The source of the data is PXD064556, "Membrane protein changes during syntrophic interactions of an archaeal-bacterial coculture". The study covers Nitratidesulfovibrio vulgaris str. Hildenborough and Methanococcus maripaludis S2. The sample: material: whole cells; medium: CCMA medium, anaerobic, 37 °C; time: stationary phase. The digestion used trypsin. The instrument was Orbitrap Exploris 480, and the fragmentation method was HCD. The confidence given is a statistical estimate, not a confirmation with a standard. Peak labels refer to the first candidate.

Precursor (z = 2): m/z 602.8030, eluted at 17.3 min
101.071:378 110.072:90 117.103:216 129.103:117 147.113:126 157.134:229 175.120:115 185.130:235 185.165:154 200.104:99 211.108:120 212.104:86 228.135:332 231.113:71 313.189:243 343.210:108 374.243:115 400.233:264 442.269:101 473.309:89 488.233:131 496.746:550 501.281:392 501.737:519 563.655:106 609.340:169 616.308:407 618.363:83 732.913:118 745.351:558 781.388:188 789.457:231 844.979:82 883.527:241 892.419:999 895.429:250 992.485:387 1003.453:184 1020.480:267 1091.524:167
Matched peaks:
175.120,y1
343.210,y3
400.233,y4
501.281,y5
616.308,y6
745.351,y7
892.419,y8
1020.480,y9
1091.524,y10
185.130,b2
313.189,b3
1003.453,y9-17
501.737,y9-18^2
157.134,a2
200.104,int(AQ)
101.071,imm(Q)
Best candidate: LAQFEDTGPAR
Match probability: 99%
Other possibilities: none found
Mods: none | Chemical formula: C52H81N15O18 | Monoisotopic mass: 1203.5884 Da | Error: +2.5 ppm | Share of listed intensity explained: 55% | Bonds covered: 9 of 10 | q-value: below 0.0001 | Organism: Nitratidesulfovibrio vulgaris | Measured neutral mass: 1203.591 Da | Residues the ladder does not order: P9-A10
Likely also present: VQLTQHSKPDVVVNIK/3 at m/z 602.35, with y1 147.113, b2 228.135, y3 374.243, b4 442.269, y4 473.309, y8 883.527